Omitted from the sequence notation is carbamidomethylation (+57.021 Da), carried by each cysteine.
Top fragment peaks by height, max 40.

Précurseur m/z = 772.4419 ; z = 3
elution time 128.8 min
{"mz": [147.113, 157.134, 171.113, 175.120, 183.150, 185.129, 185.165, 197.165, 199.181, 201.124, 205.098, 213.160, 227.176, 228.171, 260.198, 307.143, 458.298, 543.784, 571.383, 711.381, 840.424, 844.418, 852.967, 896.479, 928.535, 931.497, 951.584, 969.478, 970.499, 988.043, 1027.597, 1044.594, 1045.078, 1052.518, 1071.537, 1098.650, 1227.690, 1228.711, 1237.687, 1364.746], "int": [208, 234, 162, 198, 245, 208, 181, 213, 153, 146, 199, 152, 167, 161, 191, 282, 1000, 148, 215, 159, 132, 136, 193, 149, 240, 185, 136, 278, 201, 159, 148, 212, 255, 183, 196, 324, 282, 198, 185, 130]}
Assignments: 147.113 is y1 +K, 260.198 is y2 +L, 458.298 is y4 +PT, 571.383 is y5 +L, 928.535 is y8 +EEV, 1027.597 is y9 +V, 1098.650 is y10 +A, 1227.690 is y11 +E, 1364.746 is y12 +H, 931.497 is y17++, 988.043 is y18++ +L, 1044.594 is y19++ +L, 228.171 is b2 +KV, 951.584 is b9, 157.134 is internal LA-CO, 171.113 is internal AV, 185.129 is internal LA, 185.165 is internal VL-CO, 199.181 is internal LL-CO, 213.160 is internal VL, 227.176 is internal LL
Top candidate: KVLLASPELHEAVEEVLPTLK (secure, 99%)
Modified residues: none
Monoisotopic mass: 2314.3148 Da
Error: -4.7 ppm
Matched intensity: 57%
Bonds covered: 12 of 20
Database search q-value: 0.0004
Protein: Long-chain fatty acid transport protein 2 (Slc27a2, P97524)
Neutral mass: 2314.304 Da
Residues the ladder does not order: K1-V2, A5-L9, E14-V16, P18-T19

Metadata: The sample derives from Rattus norvegicus. The sample: strain: Sprague-Dawley; material: liver; treatment: none (standard diet alone); dose: 0 mg/kg body weight; medium: standard diet; time: 12 weeks. Protease for the digest: trypsin. MS instrument: Q Exactive | fragmentation: HCD.